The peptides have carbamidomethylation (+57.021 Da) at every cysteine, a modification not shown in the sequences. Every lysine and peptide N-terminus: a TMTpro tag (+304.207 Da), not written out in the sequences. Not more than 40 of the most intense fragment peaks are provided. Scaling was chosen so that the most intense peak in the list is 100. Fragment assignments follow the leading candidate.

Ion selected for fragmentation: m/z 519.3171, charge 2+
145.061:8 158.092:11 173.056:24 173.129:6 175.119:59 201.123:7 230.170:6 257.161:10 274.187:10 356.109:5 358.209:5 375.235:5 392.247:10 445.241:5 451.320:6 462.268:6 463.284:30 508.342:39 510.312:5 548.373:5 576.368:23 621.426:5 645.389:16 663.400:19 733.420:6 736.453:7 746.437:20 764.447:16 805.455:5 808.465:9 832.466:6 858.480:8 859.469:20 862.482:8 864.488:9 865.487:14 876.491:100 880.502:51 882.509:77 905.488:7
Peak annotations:
ion	m/z
y1	175.119
y2	274.187
y3	375.235
y4	462.268
b1	392.247
b2	463.284
b3	576.368
b4	663.400
b5	764.447
y1-17	158.092
y2-17	257.161
y3-17	358.209
y4-17	445.241
b4-18	645.389
b5-18	746.437
a3	548.373
a5	736.453
precursor-18^2	510.312
Peptide matches:
1) SAISTVR [fair]
2) SALSTVR [speculative]
The sequence fits with Ile and with Leu.
Neutral mass: 1036.620 Da

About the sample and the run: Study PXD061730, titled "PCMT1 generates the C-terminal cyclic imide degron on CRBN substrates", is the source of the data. Species in the dataset: Homo sapiens and Mus musculus. Recorded for this sample: run type: fraction series; material: hippocampus; tmt channels: wild type and Crbn knockout mice (4 each); fraction: 10. Proteolysis was carried out with trypsin. Run on Orbitrap Eclipse, fragmented with HCD.